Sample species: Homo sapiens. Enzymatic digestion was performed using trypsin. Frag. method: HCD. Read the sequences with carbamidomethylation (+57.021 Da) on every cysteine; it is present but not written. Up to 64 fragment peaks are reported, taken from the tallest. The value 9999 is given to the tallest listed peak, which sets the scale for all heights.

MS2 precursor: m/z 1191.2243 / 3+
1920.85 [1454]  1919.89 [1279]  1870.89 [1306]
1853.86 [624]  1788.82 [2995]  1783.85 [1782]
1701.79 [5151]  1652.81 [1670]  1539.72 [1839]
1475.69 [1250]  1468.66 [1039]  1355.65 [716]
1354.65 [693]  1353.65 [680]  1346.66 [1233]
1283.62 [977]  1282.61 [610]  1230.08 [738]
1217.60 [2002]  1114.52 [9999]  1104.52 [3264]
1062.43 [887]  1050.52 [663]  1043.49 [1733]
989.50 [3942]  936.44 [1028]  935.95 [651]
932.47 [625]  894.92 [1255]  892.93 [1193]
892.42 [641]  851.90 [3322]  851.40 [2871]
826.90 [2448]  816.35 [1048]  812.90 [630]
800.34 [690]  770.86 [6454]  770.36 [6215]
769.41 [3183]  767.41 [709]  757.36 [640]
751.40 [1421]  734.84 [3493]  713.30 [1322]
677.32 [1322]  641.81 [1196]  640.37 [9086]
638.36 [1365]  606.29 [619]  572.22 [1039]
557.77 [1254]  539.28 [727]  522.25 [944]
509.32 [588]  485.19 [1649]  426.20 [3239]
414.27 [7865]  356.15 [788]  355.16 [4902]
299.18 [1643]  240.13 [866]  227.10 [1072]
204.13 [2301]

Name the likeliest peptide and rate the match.
* RAAPLEEM[Oxidation]EAPAADAIMSPEEELDGYEPEPLGK 99%

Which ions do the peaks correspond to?
y2 = 204.13 | PE internal = 227.10 | AAP internal = 240.13 | b3 = 299.18 | PAAD internal = 355.16 | PEE internal = 356.15 | y4 = 414.27 | PAADA internal = 426.20 | PEEE internal = 485.19 | b5 = 509.32 | b9²⁺ = 522.25 | PAADAI internal = 539.28 | b10²⁺ = 557.77 | b11²⁺ = 606.29 | b6 = 638.36 | y6 = 640.37 | b12²⁺ = 641.81 | b13²⁺ = 677.32 | PEEELD internal = 713.30 | b14²⁺ = 734.84 | y7-H2O = 751.40 | b7 = 767.41 | y7 = 769.41 | b15²⁺ = 770.36 | b15²⁺ iso1 = 770.86 | b16²⁺ = 826.90 | y15²⁺ = 851.40 | y15²⁺ iso1 = 851.90 | b17²⁺ = 892.42 | b17²⁺ iso1 = 892.93 | y16²⁺ = 894.92 | y8 = 932.47 | b18²⁺ = 935.95 | b18²⁺ iso1 = 936.44 | y9 = 989.50 | b9 = 1043.49 | b10-CH4SO = 1050.52 | y10 = 1104.52 | b10 = 1114.52 | y11 = 1217.60 | b12 = 1282.61 | y12 = 1346.66 | b13 = 1353.65 | b13 iso1 = 1354.65 | b13 iso2 = 1355.65 | b14 = 1468.66 | y13 = 1475.69 | b15 = 1539.72 | b16 = 1652.81 | y15 = 1701.79 | b17 = 1783.85 | y16 = 1788.82 | b18-NH3 = 1853.86 | b18 = 1870.89 | y17 = 1919.89

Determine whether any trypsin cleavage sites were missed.
Missed cleavage count: 1; located after R1.

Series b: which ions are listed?
b3, b5, b6, b7, b9, b10, b11, b12, b13, b14, b15, b16, b17 and b18.

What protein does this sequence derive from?
Induced myeloid leukemia cell differentiation protein Mcl-1 (MCL1, Q07820), residues 104 to 136.

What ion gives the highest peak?
m/z 1114.52 represents b10, namely the first 10 residues (RAAPLEEMEA), charge 1+.